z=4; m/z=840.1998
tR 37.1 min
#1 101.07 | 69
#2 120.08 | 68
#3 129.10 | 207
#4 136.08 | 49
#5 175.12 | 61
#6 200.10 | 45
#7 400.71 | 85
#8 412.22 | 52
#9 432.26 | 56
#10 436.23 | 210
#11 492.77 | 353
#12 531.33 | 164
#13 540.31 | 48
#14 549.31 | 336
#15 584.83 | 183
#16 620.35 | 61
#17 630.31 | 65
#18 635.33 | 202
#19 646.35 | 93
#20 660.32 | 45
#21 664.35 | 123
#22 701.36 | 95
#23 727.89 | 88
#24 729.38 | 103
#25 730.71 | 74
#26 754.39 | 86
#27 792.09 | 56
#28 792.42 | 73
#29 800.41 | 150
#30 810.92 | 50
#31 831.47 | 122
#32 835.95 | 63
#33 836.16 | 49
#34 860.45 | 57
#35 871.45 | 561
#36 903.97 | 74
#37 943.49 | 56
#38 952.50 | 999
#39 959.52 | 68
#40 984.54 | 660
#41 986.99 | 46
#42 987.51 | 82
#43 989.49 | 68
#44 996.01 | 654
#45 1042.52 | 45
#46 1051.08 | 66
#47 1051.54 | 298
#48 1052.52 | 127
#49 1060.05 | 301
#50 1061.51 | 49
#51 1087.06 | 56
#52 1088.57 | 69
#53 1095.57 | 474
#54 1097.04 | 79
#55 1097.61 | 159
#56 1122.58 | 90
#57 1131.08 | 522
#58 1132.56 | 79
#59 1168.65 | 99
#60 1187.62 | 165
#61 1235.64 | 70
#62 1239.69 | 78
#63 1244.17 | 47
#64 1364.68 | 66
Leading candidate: KDVTADVAALLAAQSPSVQKEFEQGKDVGSIR [firm, 99%]
Modifications: none | Molecular formula: C145H241N41O50 | Cleavages seen: 22 of 31
Annotated peaks:
mz,ion
952.50,y17++
984.54,b10+
996.01,y18++
871.45,b9+
1131.08,y21++
1095.57,y20++
492.77,b10++
549.31,b11++
1060.05,y19++
436.23,b9++
635.33,y17+++
584.83,b12++
1187.62,y22++
531.33,y5+
1097.61,b11+
800.41,b8+
664.35,y18+++
831.47,y8+
729.38,b7+
1168.65,b12+
646.35,y6+
727.89,b15++
754.39,y21+++
400.71,b8++
1239.69,b13+
730.71,y20+++
903.97,y16++
1235.64,y11+
1088.57,y10+
101.07,immonium Q
959.52,y9+
120.08,immonium F
1364.68,y12+
630.31,b6+
620.35,b13++
175.12,y1+
860.45,y15++
943.49,y17-H2O++
792.09,y22+++
432.26,y4+
1087.06,y20-NH3++
412.22,PSVQ internal
810.92,y14++
540.31,b11-H2O++
1244.17,y23++
200.10,AQ internal

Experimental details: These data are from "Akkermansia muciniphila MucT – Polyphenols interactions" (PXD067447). The sample was sourced from Akkermansia muciniphila ATCC BAA-835. Recorded for this sample: strain: MucT (ATCC BAA-835); material: cells; medium: basal medium; treatment: vehicle control; time: 12 h. Proteolysis was carried out with trypsin. Precursors were fragmented using HCD; instrument: Orbitrap Exploris 480.